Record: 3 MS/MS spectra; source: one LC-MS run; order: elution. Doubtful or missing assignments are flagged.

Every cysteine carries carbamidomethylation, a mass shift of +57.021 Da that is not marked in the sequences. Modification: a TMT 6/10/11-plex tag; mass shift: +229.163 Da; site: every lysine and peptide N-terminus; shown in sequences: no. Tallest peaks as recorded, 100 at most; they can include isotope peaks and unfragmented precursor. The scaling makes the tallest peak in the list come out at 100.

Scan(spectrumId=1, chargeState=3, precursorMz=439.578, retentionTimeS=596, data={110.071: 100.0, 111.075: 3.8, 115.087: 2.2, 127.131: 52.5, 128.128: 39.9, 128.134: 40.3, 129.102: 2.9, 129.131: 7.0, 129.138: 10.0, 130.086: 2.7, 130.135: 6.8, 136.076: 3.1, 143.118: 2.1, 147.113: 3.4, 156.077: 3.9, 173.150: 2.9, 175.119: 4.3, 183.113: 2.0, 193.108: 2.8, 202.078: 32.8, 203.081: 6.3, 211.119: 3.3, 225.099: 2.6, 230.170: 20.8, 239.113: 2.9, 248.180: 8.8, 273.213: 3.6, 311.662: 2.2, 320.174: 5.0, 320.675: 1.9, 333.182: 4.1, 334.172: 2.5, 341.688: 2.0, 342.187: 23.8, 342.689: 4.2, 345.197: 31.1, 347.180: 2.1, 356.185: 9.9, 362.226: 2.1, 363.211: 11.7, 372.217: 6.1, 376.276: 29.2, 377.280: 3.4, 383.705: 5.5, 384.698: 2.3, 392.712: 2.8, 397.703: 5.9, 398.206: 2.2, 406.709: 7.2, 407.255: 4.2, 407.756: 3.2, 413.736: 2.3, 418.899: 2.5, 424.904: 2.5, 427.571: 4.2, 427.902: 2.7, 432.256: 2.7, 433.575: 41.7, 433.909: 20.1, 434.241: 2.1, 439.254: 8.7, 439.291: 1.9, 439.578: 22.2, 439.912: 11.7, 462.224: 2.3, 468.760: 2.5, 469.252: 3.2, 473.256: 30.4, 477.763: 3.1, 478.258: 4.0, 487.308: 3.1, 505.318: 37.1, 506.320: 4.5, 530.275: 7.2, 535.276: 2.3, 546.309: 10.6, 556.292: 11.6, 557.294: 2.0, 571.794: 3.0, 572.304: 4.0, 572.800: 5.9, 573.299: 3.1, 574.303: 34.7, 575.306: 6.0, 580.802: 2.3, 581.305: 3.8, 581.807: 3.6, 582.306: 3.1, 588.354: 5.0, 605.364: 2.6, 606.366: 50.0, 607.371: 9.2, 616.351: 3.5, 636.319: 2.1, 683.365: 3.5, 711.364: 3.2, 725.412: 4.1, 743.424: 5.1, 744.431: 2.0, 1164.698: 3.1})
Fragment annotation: 376.276 [y1 +K], 505.318 [y2 +E], 606.366 [y3 +T], 743.424 [y4 +H], 372.217 [y4++], 345.197 [b1 +N(+0.98)], 473.256 [b2 +Q], 574.303 [b3 +T], 711.364 [b4 +H], 356.185 [b4++], 406.709 [b5++ +T], 487.308 [y2-H2O], 588.354 [y3-H2O], 725.412 [y4-H2O], 363.211 [y4-H2O++], 413.736 [y5-H2O++], 477.763 [y6-H2O++], 478.258 [y6-NH3++], 556.292 [b3-H2O], 347.180 [b4-H2O++], 397.703 [b5-H2O++], 462.224 [b6-H2O++], 546.309 [a3], 683.365 [a4], 433.575 [precursor-H2O+++], 439.578 [precursor+++], 211.119 [internal-TH-CO], 239.113 [internal-TH], 110.071 [imm(H)], 230.170 [tag ion], 127.131 [reporter], 128.128 [reporter], 128.134 [reporter], 129.131 [reporter], 129.138 [reporter], 130.135 [reporter], 111.075 [imm(H) iso1], 377.280 [y1 iso1], 398.206 [b5-H2O++ iso1], 433.909 [precursor-H2O+++ iso1], 434.241 [precursor-H2O+++ iso2], 439.912 [precursor+++ iso1], 506.320 [y2 iso1], 557.294 [b3-H2O iso1], 575.306 [b3 iso1], 607.371 [y3 iso1], 744.431 [y4 iso1]
Ranked matches:
1) N(+0.98)QTHTEK, 99%

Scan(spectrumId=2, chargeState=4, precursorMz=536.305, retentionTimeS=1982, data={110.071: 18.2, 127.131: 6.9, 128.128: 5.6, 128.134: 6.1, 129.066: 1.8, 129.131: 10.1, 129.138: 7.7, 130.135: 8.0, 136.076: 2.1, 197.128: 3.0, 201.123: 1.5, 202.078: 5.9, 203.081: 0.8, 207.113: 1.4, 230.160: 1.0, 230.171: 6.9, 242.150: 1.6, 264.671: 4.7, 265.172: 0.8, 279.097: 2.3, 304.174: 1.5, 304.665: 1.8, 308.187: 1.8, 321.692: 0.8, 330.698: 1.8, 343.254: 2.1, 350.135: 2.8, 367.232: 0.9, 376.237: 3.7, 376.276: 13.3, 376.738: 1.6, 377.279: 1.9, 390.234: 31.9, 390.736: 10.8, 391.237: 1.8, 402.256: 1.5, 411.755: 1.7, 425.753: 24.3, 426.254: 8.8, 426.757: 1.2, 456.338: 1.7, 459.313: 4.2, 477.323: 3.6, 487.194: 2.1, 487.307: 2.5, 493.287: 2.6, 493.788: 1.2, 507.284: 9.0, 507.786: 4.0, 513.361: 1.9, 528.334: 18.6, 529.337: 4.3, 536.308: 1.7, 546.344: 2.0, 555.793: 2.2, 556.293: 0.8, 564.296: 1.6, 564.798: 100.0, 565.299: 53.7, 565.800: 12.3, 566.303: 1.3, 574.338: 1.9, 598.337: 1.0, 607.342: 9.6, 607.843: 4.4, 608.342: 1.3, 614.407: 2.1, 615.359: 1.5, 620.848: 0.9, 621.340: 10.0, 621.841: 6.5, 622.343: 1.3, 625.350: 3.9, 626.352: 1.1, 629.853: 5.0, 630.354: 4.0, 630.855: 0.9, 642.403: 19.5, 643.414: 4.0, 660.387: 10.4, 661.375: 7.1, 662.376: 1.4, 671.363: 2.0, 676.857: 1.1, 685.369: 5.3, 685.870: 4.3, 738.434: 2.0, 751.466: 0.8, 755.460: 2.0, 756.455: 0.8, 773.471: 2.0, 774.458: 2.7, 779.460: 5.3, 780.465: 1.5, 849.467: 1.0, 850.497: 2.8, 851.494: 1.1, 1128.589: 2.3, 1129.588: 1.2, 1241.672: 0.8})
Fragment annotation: 376.276 [y1 +K], 459.313 [y2 +T(-18.01)], 230.160 [y2++], 546.344 [y3 +S], 660.387 [y4 +N], 330.698 [y4++], 773.471 [y5 +I], 343.254 [b1 +L], 456.338 [b2 +L], 513.361 [b3 +G], 642.403 [b4 +E], 779.460 [b5 +H], 390.234 [b5++], 850.497 [b6 +A], 425.753 [b6++], 507.284 [b7++ +Y], 1128.589 [b8 +D], 564.798 [b8++], 1241.672 [b9 +I], 621.340 [b9++], 685.369 [b10++ +Q], 528.334 [y3-H2O], 264.671 [y3-H2O++], 321.692 [y4-H2O++], 755.460 [y5-H2O], 555.793 [b8-H2O++], 676.857 [b10-NH3++], 614.407 [a4], 751.466 [a5], 536.308 [precursor++++], 242.150 [internal-IQ], 279.097 [internal-YD], 350.135 [internal-AYD], 487.194 [internal-HAYD], 110.071 [imm(H)], 136.076 [imm(Y)], 230.171 [tag ion], 127.131 [reporter], 128.128 [reporter], 128.134 [reporter], 129.131 [reporter], 129.138 [reporter], 130.135 [reporter], 265.172 [y3-H2O++ iso1], 377.279 [y1 iso1], 390.736 [b5++ iso1], 391.237 [b5++ iso2], 426.254 [b6++ iso1], 426.757 [b6++ iso2], 507.786 [b7++ iso1], 529.337 [y3-H2O iso1], 556.293 [b8-H2O++ iso1], 565.299 [b8++ iso1], 565.800 [b8++ iso2], 566.303 [b8++ iso3], 621.841 [b9++ iso1], 622.343 [b9++ iso2], 685.870 [b10++ iso1], 780.465 [b5 iso1], 851.494 [b6 iso1], 1129.588 [b8 iso1]
Ranked matches:
1) LLGEHAYDIQINST(-18.01)K, 65%
2) LLGEHAYDIQINS(-18.01)TK, 25%

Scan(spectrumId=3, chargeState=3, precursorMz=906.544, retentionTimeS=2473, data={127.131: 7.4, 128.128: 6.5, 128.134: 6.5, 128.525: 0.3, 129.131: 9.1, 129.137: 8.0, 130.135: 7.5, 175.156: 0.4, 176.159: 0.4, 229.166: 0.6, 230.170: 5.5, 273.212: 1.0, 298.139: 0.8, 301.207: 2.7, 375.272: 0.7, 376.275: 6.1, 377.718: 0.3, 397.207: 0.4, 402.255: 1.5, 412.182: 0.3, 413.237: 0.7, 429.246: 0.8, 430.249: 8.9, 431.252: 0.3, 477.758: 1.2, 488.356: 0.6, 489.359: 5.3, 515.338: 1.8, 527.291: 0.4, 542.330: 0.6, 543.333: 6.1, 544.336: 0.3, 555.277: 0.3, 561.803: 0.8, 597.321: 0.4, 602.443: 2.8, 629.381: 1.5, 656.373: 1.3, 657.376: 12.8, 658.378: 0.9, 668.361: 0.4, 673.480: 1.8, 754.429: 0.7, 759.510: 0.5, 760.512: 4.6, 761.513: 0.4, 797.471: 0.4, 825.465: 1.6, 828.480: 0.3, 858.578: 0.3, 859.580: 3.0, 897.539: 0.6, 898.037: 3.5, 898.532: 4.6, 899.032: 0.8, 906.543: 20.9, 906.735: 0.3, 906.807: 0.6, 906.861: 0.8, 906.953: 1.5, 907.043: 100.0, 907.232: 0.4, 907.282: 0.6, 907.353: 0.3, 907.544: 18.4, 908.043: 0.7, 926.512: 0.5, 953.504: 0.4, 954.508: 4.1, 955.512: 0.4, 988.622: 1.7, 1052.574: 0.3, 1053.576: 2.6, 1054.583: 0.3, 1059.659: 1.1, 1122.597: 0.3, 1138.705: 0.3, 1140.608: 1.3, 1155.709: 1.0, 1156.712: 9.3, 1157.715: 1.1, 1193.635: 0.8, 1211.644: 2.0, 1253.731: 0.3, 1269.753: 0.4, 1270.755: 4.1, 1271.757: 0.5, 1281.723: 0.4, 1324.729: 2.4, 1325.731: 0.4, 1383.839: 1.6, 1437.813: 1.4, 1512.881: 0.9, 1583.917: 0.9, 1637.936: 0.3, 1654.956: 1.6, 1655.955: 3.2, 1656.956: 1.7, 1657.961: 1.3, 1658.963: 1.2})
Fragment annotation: 376.275 [y1 +K], 489.359 [y2 +I], 602.443 [y3 +I], 760.512 [y5 +AS], 1059.659 [y8 +DLA], 301.207 [b1 +A], 402.255 [b2 +T], 515.338 [b3 +I], 897.539 [b6 +RPE], 1155.709 [y9-NH3], 273.212 [a1], 413.237 [internal-LDLA], 230.170 [tag ion], 127.131 [reporter], 128.128 [reporter], 128.134 [reporter], 129.131 [reporter], 129.137 [reporter], 130.135 [reporter], 761.513 [y5 iso1], 1156.712 [y9-NH3 iso1], 1157.715 [y9-NH3 iso2]
Ranked matches:
1) ATIRPESN(+0.98)SKLDLAASIIK selected as M+2, 70%
2) ATIRPESNSKLDLAASIIK selected as M+3, 15%

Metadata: This sample is of Chryseobacterium sp. P567 origin. Sample conditions: strain: WX1; material: cells; time: 24 h; medium: doxycycline degradation medium. The sample was digested using trypsin. Instrument and fragmentation method: Orbitrap Exploris 480, HCD.